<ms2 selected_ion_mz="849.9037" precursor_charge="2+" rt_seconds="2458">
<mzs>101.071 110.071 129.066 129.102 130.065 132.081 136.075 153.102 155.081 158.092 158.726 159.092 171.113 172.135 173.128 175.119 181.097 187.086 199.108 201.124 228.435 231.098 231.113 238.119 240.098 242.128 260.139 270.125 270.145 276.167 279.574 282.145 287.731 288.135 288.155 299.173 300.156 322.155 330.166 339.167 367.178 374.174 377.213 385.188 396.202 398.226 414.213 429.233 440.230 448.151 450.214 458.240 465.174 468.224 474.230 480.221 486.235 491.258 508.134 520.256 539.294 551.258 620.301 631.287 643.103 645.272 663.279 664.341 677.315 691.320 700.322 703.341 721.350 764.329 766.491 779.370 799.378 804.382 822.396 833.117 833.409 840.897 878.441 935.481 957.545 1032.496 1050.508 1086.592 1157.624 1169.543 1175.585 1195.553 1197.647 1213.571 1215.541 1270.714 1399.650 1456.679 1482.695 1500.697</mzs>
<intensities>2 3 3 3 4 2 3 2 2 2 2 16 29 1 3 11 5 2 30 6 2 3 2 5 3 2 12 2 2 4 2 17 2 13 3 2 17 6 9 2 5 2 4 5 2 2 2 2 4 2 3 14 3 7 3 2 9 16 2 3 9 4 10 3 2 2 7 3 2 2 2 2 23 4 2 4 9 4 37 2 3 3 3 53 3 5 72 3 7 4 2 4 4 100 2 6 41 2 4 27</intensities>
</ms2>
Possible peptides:
1. TPTWYDLTTENTTR	99%
PTMs: none
Backbone bonds with an ion: 13 of 13
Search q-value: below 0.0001
Measured neutral mass: 1697.793 Da
Residues the ladder does not order: none
Matched peaks:
immonium Y: 136.08
y1-NH3: 158.09
immonium W: 159.09
a2: 171.11
y1: 175.12
b2-H2O: 181.10
b2: 199.11
int(TE): 231.10
int(TW-CO): 260.14
int(TW-H2O): 270.13
y2: 276.17
b3-H2O: 282.15
int(TW): 288.14
b3: 300.16
int(DLT): 330.17
int(PTW-H2O): 367.18
y3: 377.21
int(PTW): 385.19
a4: 458.24
int(WYD): 465.17
b4-H2O: 468.22
y4-NH3: 474.23
b4: 486.24
y4: 491.26
y5: 620.30
b5-H2O: 631.29
int(PTWYD): 663.28
y11-H2O++: 691.32
y11++: 700.32
y6-H2O: 703.34
y6: 721.35
b6: 764.33
y13++: 799.38
y7-H2O: 804.38
y7: 822.40
p-H2O++: 840.90
y8: 935.48
y9-H2O: 1032.50
y9: 1050.51
y10-H2O: 1195.55
y10: 1213.57
y11: 1399.65
y12-H2O: 1482.70
y12: 1500.70

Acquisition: The sample is from Prevotella intermedia ATCC 25611 = DSM 20706. Experimental condition: strain: ATCC 25611; medium: brain-heart infusion and tryptic soy broth with hemin, vitamin K and cysteine; time: 24 h growth. Enzyme: trypsin. MS used: Orbitrap Fusion Lumos.